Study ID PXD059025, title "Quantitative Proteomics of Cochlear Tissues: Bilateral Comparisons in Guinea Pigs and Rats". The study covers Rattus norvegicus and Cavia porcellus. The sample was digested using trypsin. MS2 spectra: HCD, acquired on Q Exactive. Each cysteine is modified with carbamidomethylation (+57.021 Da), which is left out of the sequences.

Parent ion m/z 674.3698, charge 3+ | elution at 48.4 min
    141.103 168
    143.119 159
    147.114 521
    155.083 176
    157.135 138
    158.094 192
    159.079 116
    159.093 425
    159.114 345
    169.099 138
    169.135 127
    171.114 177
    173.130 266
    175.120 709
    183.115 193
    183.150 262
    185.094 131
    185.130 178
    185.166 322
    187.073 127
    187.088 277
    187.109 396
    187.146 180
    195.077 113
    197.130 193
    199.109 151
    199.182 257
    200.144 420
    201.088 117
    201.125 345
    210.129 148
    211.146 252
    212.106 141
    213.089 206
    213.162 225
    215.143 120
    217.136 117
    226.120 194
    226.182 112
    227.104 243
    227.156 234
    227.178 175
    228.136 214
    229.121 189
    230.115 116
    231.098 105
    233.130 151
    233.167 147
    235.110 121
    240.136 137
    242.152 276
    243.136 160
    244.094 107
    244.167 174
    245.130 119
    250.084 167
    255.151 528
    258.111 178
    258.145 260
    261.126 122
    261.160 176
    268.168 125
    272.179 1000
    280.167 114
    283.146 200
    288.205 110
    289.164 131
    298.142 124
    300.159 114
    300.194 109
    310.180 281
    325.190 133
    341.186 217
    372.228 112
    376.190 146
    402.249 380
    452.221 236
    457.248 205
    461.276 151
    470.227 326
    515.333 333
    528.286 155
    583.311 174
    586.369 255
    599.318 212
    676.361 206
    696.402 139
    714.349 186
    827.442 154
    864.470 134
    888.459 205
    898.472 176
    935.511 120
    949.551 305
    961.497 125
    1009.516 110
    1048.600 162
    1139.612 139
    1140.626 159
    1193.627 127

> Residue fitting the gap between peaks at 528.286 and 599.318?
Observed 71.032, residue mass 71.037, matched to alanine (A).

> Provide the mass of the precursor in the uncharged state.
Evaluating 3 × (m/z − 1.00728) gives 2020.088 Da.

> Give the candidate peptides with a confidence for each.
  WIPDKEILQALDAAFYK (very strong)

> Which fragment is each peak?
147.114 → y1
310.180 → y2
457.248 → y3
528.286 → y4
599.318 → y5
300.159 → y5++
714.349 → y6
827.442 → y7
898.472 → y8
1139.612 → y10
1009.516 → y9-NH3
376.190 → b6-H2O++
864.470 → b7-H2O
272.179 → a2
159.093 → immonium W

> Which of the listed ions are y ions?
y1, y2, y3, y4, y5, y6, y7, y8 and y10.

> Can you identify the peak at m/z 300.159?
Peak m/z 300.159 -> y5++: the last 5 residues (AAFYK), charge 2+.